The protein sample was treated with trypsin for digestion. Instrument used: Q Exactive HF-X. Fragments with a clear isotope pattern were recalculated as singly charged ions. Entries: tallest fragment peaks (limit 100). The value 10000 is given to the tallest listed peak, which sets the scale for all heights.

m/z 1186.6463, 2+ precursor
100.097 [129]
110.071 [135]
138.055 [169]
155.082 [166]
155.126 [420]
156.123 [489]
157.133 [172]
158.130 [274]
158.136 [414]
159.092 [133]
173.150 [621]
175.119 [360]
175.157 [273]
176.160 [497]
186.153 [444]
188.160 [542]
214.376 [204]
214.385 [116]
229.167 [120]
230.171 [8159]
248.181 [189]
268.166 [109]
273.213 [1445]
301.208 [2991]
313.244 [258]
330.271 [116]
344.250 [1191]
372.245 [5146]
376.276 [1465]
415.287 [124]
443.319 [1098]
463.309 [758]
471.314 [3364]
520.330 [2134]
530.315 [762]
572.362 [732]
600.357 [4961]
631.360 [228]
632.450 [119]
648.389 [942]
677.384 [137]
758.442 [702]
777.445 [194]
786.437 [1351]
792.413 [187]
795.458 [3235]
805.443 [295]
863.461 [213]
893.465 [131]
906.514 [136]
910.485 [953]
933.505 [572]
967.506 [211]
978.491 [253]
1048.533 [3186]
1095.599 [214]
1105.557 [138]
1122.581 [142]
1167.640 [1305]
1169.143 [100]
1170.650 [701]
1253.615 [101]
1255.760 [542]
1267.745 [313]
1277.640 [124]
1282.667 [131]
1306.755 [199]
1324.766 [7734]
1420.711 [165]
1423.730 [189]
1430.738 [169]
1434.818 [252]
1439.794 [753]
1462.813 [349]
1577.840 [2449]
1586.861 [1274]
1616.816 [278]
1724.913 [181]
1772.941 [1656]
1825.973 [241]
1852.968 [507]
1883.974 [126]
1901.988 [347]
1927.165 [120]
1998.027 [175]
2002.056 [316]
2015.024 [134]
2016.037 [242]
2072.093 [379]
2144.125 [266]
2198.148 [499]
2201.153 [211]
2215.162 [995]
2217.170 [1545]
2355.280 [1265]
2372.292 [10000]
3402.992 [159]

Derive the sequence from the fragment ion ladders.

The precursor appears at m/z 1186.6463 with charge 2+; its neutral mass is 2371.278 Da.

y ladder from the C-terminus, baseline water + proton = 19.018:
y1 376.276: +357.258 = K(+229.16)
y2 463.309: +87.033 = S
y3 520.330: +57.021 = G
y4 648.389: +128.059 = Q
y5 795.458: +147.069 = F
y6 910.485: +115.027 = D
y7 1267.745: +357.260 = K(+229.16)
y8 1324.766: +57.021 = G
y9 1439.794: +115.028 = D
y10 1586.861: +147.067 = F
y11 1772.941: +186.080 = W
y12 1901.988: +129.047 = E
y14 2072.093: +170.105 = a gap that could be A + V, or G + L/I
From the final y ion to the full peptide (MH+): 300.19 = A with the terminal +229.16

From a start of one proton (1.007), the b ions read from the N-terminal end:
b1 301.208: +300.201 = A with the terminal +229.16
b2 372.245: +71.037 = A
b3 471.314: +99.069 = V
b4 600.357: +129.043 = E
b5 786.437: +186.080 = W
b6 933.505: +147.068 = F
b7 1048.533: +115.028 = D
b8 1105.557: +57.024 = G
b9 1462.813: +357.256 = K(+229.16)
b10 1577.840: +115.027 = D
b11 1724.913: +147.073 = F
b12 1852.968: +128.055 = Q
Subtracting water and the last b ion from MH+: 501.31 = an unassigned stretch

[+229.1629]-AAVEWFDGK[+229.1629]DFQGSK[+229.1629] is the matched peptide, and its calculated mass is 2371.278 Da.

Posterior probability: 0.99
Identified fragments: imm. W = 159.09; whole tag = 230.17; a1 = 273.21; b1 = 301.21; a2 = 344.25; b2 = 372.25; y1 = 376.28; int(GK[+229.1629]) = 415.29; a3 = 443.32; y2 = 463.31; b3 = 471.31; y3 = 520.33; int(DGK[+229.1629]) = 530.32; a4 = 572.36; b4 = 600.36; y4-NH3 = 631.36; y4 = 648.39; int(FDGK[+229.1629]) = 677.38; a5 = 758.44; y5-H2O = 777.45; b5 = 786.44; y5 = 795.46; y6-NH3 = 893.47; y6 = 910.49; b6 = 933.51; b7 = 1048.53; b8 = 1105.56; y7 = 1267.75; y8-H2O = 1306.76; y8 = 1324.77; a9 = 1434.82; y9 = 1439.79; b9 = 1462.81; b10 = 1577.84; y10 = 1586.86; b11 = 1724.91; y11 = 1772.94; b12 = 1852.97; y12-H2O = 1883.97; y12 = 1901.99; y14 = 2072.09; precursor = 2372.29